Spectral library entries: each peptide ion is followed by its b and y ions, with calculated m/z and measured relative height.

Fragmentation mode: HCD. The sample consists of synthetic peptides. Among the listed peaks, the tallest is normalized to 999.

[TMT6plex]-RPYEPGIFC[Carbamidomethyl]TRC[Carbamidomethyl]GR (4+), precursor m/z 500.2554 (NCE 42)
```
175.119,320 y(1)+
193.639,100 b(1)++
232.140,100 y(2)+
242.166,20 b(2)++
323.697,90 b(3)++
325.164,40 y(5)++
386.271,70 b(1)+
388.219,460 b(4)++
392.171,280 y(3)+
405.179,50 y(6)++
408.531,40 y(10)+++
436.745,120 b(5)++
465.256,999 b(6)++
478.713,150 y(7)++
521.798,310 b(7)++
535.255,50 y(8)++
563.766,420 y(9)++
595.332,120 b(8)++
612.292,769 y(10)++
649.320,20 y(5)+
675.347,40 b(9)++
676.814,60 y(11)++
775.430,100 b(4)+
806.872,130 y(13)++
929.504,280 b(6)+
1042.588,50 b(7)+
1069.503,20 y(8)+
```

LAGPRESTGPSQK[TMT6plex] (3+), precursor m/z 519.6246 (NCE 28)
```
185.128,230 b(2)+
242.150,40 b(3)+
252.671,70 y(2)++
296.187,20 y(3)++
344.713,839 y(4)++
373.224,290 y(5)++
376.276,649 y(1)+
423.748,30 y(6)++
435.227,100 b(9)++
483.754,70 b(10)++
504.334,539 y(2)+
527.270,150 b(11)++
591.366,490 y(3)+
624.346,20 b(6)+
658.362,120 y(10)++
686.873,999 y(11)++
688.419,90 y(4)+
711.378,80 b(7)+
722.391,370 y(12)++
745.441,30 y(5)+
812.426,240 b(8)+
869.448,779 b(9)+
1053.532,40 b(11)+
```

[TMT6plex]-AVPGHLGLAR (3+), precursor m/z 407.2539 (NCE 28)
```
175.119,80 y(1)+
246.156,30 y(2)+
265.176,10 y(5)++
301.207,50 b(1)+
333.706,260 y(6)++
346.208,999 b(5)++
359.240,50 y(3)+
400.276,260 b(2)+
402.750,140 b(6)++
410.743,100 y(8)++
416.262,909 y(4)+
431.261,90 b(7)++
460.277,10 y(9)++
487.803,20 b(8)++
497.328,10 b(3)+
523.321,10 b(9)++
529.346,539 y(5)+
554.350,649 b(4)+
666.405,10 y(6)+
691.409,50 b(5)+
723.426,30 y(7)+
820.479,20 y(8)+
```

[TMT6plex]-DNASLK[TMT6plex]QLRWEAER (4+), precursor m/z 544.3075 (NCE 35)
```
175.119,999 y(1)+
345.197,182 b(1)+
375.199,272 y(3)+
459.240,182 b(2)+
495.637,272 b(9)+++
504.241,182 y(4)+
530.277,182 b(3)+
600.677,363 b(11)+++
608.359,272 b(7)++
610.678,272 y(13)+++
617.309,182 b(4)+
624.356,182 b(12)+++
667.370,636 b(13)+++
690.321,182 y(5)+
```

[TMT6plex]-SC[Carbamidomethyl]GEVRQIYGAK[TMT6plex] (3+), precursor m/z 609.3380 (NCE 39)
```
317.202,207 b(1)+
376.276,999 y(1)+
447.313,207 y(2)+
459.737,276 b(6)++
477.233,103 b(2)+
504.334,758 y(3)+
534.254,138 b(3)+
580.308,103 b(8)++
582.359,517 y(8)++
663.297,792 b(4)+
667.398,723 y(4)+
675.391,103 y(10)++
755.406,69 y(11)++
762.365,207 b(5)+
780.482,103 y(5)+
908.540,103 y(6)+
```

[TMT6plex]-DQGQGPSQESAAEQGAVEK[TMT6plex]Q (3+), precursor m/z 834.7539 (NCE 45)
```
147.076,90 y(1)+
345.197,400 b(1)+
473.256,330 b(2)+
504.334,430 y(2)+
530.277,370 b(3)+
630.343,420 y(10)++
633.377,380 y(3)+
658.336,999 b(4)+
715.357,939 b(5)+
732.445,230 y(4)+
803.482,90 y(5)+
812.410,40 b(6)+
860.504,210 y(6)+
899.442,190 b(7)+
988.562,50 y(7)+
1027.501,100 b(8)+
1117.605,30 y(8)+
1156.543,70 b(9)+
1188.642,30 y(9)+
1243.575,30 b(10)+
1314.612,30 b(11)+
1385.649,10 b(12)+
```

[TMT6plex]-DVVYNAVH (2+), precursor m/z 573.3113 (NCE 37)
```
156.077,999 y(1)+
255.145,100 y(2)+
326.182,20 y(3)+
345.197,170 b(1)+
444.266,280 b(2)+
543.334,669 b(3)+
706.397,420 b(4)+
820.440,659 b(5)+
891.477,460 b(6)+
990.546,190 b(7)+
```

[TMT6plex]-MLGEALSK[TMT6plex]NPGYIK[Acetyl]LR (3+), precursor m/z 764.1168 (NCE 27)
```
175.119,739 y(1)+
288.203,90 y(2)+
361.211,629 b(1)+
458.309,90 y(3)+
474.295,330 b(2)+
531.316,100 b(3)+
571.393,80 y(4)+
644.889,320 b(8)++
660.359,310 b(4)+
680.419,100 y(9)++
701.910,999 b(9)++
723.935,120 y(10)++
731.396,140 b(5)+
750.436,300 b(10)++
778.947,70 b(11)++
815.996,220 y(12)++
844.480,100 b(6)+
888.530,430 y(7)+
909.028,130 y(14)++
965.570,110 y(15)++
1002.573,350 y(8)+
```

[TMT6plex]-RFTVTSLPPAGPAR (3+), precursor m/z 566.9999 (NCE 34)
```
175.119,90 y(1)+
193.639,20 b(1)++
284.664,280 y(6)++
317.697,30 b(3)++
333.190,999 y(7)++
343.209,10 y(3)+
367.232,20 b(4)++
386.271,10 b(1)+
400.230,90 y(4)+
417.755,90 b(5)++
461.271,549 b(6)++
471.267,120 y(5)+
517.813,519 b(7)++
566.340,240 b(8)++
568.320,799 y(6)+
614.866,20 b(9)++
650.385,30 b(10)++
665.373,869 y(7)+
678.896,70 b(11)++
733.456,10 b(4)+
762.940,20 b(13)++
778.457,30 y(8)+
834.503,20 b(5)+
865.489,30 y(9)+
921.536,160 b(6)+
966.537,20 y(10)+
1034.620,160 b(7)+
```

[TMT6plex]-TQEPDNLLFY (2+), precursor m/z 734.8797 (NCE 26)
```
182.081,63 y(1)+
329.150,417 y(2)+
442.234,13 y(3)+
459.276,38 b(2)+
588.319,228 b(3)+
800.399,114 b(5)+
914.442,658 b(6)+
1027.526,911 b(7)+
1140.610,999 b(8)+
1287.678,25 b(9)+
```

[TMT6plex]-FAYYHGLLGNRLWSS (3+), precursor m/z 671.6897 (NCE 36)
```
106.050,30 y(1)+
193.082,40 y(2)+
377.239,90 b(1)+
379.161,10 y(3)+
448.276,310 b(2)+
456.234,450 b(5)++
484.745,909 b(6)++
541.287,190 b(7)++
597.829,40 b(8)++
611.339,909 b(3)+
620.333,70 y(11)++
626.340,20 b(9)++
648.346,20 y(5)+
683.361,20 b(10)++
761.412,60 b(11)++
762.389,60 y(6)+
774.402,999 b(4)+
817.954,20 b(12)++
819.411,370 y(7)+
932.495,320 y(8)+
1045.579,130 y(9)+
1102.600,450 y(10)+
1239.659,30 y(11)+
```

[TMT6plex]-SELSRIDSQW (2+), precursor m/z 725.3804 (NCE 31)
```
205.097,50 y(1)+
317.202,60 b(1)+
333.156,20 y(2)+
401.735,100 b(5)++
420.188,10 y(3)+
446.245,160 b(2)+
458.277,30 b(6)++
515.790,999 b(7)++
559.329,210 b(3)+
623.335,280 b(9)++
646.361,80 b(4)+
802.462,20 b(5)+
804.400,20 y(6)+
891.432,50 y(7)+
1004.516,110 y(8)+
1030.573,40 b(7)+
1117.605,20 b(8)+
1133.559,60 y(9)+
1245.664,20 b(9)+
```

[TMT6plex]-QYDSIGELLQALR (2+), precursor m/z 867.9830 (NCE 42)
```
175.119,979 y(1)+
288.203,130 y(2)+
358.229,999 b(1)+
359.240,220 y(3)+
487.299,130 y(4)+
521.292,170 b(2)+
600.383,120 y(5)+
636.319,849 b(3)+
713.467,320 y(6)+
723.351,420 b(4)+
836.435,240 b(5)+
842.509,40 y(7)+
893.457,230 b(6)+
899.531,200 y(8)+
1012.615,90 y(9)+
1022.499,569 b(7)+
1099.647,579 y(10)+
1135.583,220 b(8)+
1214.674,120 y(11)+
1248.667,70 b(9)+
1376.726,20 b(10)+
1377.737,170 y(12)+
1447.763,10 b(11)+
1560.847,50 b(12)+
```